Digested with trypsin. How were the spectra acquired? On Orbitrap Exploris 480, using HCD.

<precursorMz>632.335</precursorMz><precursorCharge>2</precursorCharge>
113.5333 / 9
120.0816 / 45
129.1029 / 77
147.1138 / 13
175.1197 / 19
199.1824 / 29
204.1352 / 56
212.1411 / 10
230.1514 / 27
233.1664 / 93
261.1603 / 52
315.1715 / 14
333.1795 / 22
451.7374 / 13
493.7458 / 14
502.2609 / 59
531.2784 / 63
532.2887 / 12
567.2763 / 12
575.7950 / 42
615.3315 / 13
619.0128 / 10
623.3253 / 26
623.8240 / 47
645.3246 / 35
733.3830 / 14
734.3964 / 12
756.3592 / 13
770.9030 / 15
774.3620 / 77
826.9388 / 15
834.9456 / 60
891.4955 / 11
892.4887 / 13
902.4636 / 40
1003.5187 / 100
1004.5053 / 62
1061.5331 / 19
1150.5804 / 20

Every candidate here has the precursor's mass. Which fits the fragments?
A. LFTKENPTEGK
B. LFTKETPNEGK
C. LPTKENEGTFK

It's A: LFTKENPTEGK. Looking at matched b and y ions, we get 14 for A, 12 for B and 3 for C.

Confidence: near certain
Fragment assignments: 120.0816 is immonium F, 129.1029 is y(1)-H2O+, 147.1138 is y(1)+, 204.1352 is y(2)+, 212.1411 is int(TK-H2O), 230.1514 is int(TK), 233.1664 is a(2)+, 261.1603 is b(2)+, 315.1715 is y(3)-H2O+, 333.1795 is y(3)+, 451.7374 is y(8)++, 493.7458 is y(9)-NH3++, 502.2609 is y(9)++, 531.2784 is y(5)+, 567.2763 is y(10)-NH3++, 575.7950 is y(10)++, 623.3253 is parent-H2O++, 623.8240 is parent-NH3++, 645.3246 is y(6)+, 733.3830 is b(6)+, 756.3592 is y(7)-H2O+, 774.3620 is y(7)+, 902.4636 is y(8)+, 1003.5187 is y(9)+, 1150.5804 is y(10)+